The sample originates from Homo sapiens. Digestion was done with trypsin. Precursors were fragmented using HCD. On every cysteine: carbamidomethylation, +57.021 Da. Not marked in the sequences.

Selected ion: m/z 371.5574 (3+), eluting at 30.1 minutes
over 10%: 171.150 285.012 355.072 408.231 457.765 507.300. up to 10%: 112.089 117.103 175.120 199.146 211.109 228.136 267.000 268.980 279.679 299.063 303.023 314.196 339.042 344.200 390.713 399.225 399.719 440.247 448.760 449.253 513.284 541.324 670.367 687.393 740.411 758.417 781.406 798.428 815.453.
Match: VVVQENLRR
Confidence: secure
Monoisotopic mass: 1111.6462 Da
Cleavages seen: 6 of 8
Source protein: Purine nucleoside phosphorylase LACC1 (LACC1, Q8IV20)
Protein's organism: Homo sapiens
Measured neutral mass: 1111.650 Da
Stretches of unproven order: N6-R8
Annotation:
ion	m/z
y7++	457.765
y8++	507.300
a2	171.150
y6++	408.231
b2	199.146
y1	175.120
y5-NH3	670.367
y6-NH3++	399.719
y4++	279.679
y6-NH3	798.428
y7-NH3++	449.253
int(VQ)	228.136
y6-H2O++	399.225
y5++	344.200
y4-NH3	541.324
y5	687.393
imm(R-NH3)	112.089
y2-NH3	314.196
y6	815.453
int(ENLR)	513.284
y7-H2O++	448.760